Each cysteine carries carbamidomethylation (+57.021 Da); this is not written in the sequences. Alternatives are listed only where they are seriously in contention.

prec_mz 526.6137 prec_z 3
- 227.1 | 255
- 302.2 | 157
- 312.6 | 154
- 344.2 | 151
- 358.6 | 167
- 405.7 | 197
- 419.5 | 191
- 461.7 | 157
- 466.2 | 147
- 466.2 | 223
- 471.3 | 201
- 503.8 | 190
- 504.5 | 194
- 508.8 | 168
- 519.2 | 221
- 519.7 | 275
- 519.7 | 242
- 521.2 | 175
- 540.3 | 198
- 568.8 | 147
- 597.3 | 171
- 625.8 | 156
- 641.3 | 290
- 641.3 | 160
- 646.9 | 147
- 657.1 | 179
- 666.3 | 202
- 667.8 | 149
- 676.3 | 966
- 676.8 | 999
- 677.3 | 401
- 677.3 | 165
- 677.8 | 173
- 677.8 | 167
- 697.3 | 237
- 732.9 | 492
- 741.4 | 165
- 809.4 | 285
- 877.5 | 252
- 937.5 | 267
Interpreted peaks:
877.5,y7
568.8,y9(2+) +VC
597.3,y10(2+) +G
641.3,y11(2+) +S
676.8,y12(2+) +A
732.9,y13(2+) +I
227.1,b2 +II
Top candidate: IIASGVCHTDLHVR
Estimated probability: 0.99
Not ruled out: n/a
Modifications: only the fixed ones | Theoretical neutral mass: 1576.8144 Da | Intensity explained: 27% | Measured neutral mass: 1576.819 Da | Stretches of unproven order: V6-C7, H8-R14

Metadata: The sample was prepared from Euglena gracilis. Sample details: strain: NIES-48; material: cells; treatment: anaerobic (sealed, dark, no shaking, 2 days); medium: nitrogen-free modified Cramer-Myers medium pH 3.5; extract: K-epsilon-GG ubiquitin remnant peptide enrichment; method: timsTOF HT, 60 min gradient, DDA. Protein digestion was performed with trypsin. MS2 resolution: low (0.5 m/z tolerance).